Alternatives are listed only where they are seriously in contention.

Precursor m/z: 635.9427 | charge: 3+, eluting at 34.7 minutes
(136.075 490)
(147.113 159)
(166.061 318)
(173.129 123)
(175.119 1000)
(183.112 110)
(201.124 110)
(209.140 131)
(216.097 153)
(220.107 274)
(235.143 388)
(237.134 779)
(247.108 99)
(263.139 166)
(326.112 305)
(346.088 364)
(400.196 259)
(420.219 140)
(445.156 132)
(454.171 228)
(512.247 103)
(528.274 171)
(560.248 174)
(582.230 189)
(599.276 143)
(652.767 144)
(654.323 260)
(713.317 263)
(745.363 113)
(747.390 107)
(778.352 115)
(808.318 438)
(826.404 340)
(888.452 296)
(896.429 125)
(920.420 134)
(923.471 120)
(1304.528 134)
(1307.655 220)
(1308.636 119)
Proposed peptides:
#1 VHYTTPDFHPEGAGAC(triox)R	0.90
PTMs: trioxidation on C16 | Theoretical neutral mass: 1904.8112 Da | Matched intensity: 43% | Cleavages seen: 8 of 16 | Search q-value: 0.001 | Source protein: Sulfatase N-terminal domain-containing protein (LOC516494, A0ABI0NMJ8) | Protein positions: 480-496 | Precursor neutral mass: 1904.806 Da
Identified fragments:
m/z 136.08: imm Y
m/z 175.12: y1
m/z 209.14: a2
m/z 237.13: b2
m/z 326.11: y2
m/z 400.20: b3
m/z 454.17: y4
m/z 582.23: y6
m/z 652.77: y12++
m/z 808.32: y8
m/z 1304.53: y12

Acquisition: Species: Bos taurus. Sample conditions: strain: German Holstein; material: kidney cortex and medulla; medium: total mixed ration, 15% crude protein. Proteins were digested with trypsin. The measurements were made on Q Exactive HF.